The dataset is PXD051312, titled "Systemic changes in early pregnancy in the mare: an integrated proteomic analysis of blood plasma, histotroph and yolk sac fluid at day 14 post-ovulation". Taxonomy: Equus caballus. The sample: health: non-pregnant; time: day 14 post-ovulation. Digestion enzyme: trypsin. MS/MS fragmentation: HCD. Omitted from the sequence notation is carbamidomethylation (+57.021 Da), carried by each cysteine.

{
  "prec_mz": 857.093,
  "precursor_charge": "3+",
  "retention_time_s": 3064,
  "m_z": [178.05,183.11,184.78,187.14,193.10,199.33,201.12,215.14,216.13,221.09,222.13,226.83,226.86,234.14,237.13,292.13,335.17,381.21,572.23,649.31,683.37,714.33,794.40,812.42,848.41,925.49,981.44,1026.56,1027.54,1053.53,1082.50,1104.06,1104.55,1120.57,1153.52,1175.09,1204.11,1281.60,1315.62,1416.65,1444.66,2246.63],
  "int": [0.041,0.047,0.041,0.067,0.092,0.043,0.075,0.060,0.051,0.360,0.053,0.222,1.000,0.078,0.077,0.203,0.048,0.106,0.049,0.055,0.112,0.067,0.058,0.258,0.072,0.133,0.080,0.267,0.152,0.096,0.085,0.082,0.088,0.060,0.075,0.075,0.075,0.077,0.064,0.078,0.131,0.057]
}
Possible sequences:
#1 YGAATFTRTGMSAEVTIESSKFSK, probability 99%
Modified residues: none
Calculated mass: 2568.2530 Da
Matched intensity: 51%
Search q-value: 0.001
Organism: Equus caballus
What each peak is:
- 183.11: int VT-H2O
- 187.14: int TI-CO
- 193.10: a2
- 201.12: int VT
- 215.14: int TI
- 216.13: y2-H2O
- 221.09: b2
- 234.14: y2
- 292.13: b3
- 381.21: y3
- 649.31: b13-H2O++
- 683.37: y6
- 714.33: b14-NH3++
- 794.40: y7-H2O
- 812.42: y7
- 925.49: y8
- 1026.56: y9
- 1053.53: y19++
- 1104.06: y20++
- 1175.09: y22++
- 1315.62: b13
- 1444.66: b14